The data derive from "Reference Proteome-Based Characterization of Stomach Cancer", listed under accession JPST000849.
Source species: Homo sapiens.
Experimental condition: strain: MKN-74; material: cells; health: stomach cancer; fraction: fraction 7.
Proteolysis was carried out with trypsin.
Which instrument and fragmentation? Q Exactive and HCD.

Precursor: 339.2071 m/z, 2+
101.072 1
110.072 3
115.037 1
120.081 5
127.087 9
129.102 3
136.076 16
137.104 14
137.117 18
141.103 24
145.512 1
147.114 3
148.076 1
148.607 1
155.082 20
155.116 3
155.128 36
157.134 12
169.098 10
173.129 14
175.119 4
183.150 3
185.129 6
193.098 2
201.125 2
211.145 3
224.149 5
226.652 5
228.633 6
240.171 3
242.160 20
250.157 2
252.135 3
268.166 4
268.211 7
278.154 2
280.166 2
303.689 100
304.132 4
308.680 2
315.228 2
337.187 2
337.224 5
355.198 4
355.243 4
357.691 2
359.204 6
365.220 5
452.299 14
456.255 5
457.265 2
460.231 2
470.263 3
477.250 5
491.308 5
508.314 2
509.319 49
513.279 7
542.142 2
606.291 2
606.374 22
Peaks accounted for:
* 127.087 = int. PG-28
* 137.117 = y1-18
* 141.103 = a2
* 155.082 = int. PG
* 155.128 = y1
* 169.098 = b2
* 173.129 = int. LS-28
* 183.150 = int. PL-28
* 201.125 = int. LS
* 211.145 = int. PL
* 224.149 = y2-18
* 226.652 = y4^2
* 242.160 = y2
* 252.135 = int. PGP
* 268.166 = int. GPL
* 303.689 = y6^2
* 355.198 = int. GPLS
* 355.243 = y3
* 365.220 = int. PGPL
* 452.299 = y4
* 491.308 = y5-18
* 509.319 = y5
* 606.374 = y6
Proposed sequence: APGPLSK[+8.0142]
How sure: 99%
Molecular formula: C24[13C]6H52N6[15N]2O9
Mass error: -0.4 ppm
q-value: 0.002
From protein: Transcription intermediary factor 1-beta (TRIM28, Q13263)
Protein positions: 428-434
Taxon: Homo sapiens